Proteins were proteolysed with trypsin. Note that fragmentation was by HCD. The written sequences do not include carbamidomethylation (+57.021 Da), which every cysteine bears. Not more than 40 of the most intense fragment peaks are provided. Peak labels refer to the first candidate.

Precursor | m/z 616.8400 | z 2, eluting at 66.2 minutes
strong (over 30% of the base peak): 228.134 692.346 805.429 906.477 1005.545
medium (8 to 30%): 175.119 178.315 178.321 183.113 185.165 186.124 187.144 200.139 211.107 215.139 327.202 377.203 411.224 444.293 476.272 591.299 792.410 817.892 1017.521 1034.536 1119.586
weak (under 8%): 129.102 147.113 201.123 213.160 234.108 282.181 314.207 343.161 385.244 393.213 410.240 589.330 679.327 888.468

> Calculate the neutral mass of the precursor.
1231.665 Da, which is the difference m/z − 1.00728 multiplied by 2.

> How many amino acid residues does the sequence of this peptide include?
Number of residues: 11.

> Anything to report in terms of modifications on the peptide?
The answer is no.

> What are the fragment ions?
147.113 -> y1 +K, 377.203 -> y3 +TE, 476.272 -> y4 +V, 591.299 -> y5 +D, 692.346 -> y6 +T, 805.429 -> y7 +L, 906.477 -> y8 +T, 1005.545 -> y9 +V, 1119.586 -> y10 +N, 228.134 -> b2 +LN, 327.202 -> b3 +V, 129.102 -> y1-H2O, 888.468 -> y8-H2O, 211.107 -> b2-NH3, 410.240 -> b4-H2O, 411.224 -> b4-NH3, 200.139 -> a2, 183.113 -> int. VT-H2O, 187.144 -> int. TL-CO, 201.123 -> int. VT, 215.139 -> int. TL, 314.207 -> int. VTL

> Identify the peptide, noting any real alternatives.
LNVTLTDVTEK (0.99)

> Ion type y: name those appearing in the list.
y1, y3, y4, y5, y6, y7, y8, y9 and y10.

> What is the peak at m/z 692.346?
m/z 692.346 = y6; the last 6 residues (TDVTEK), charge 1+.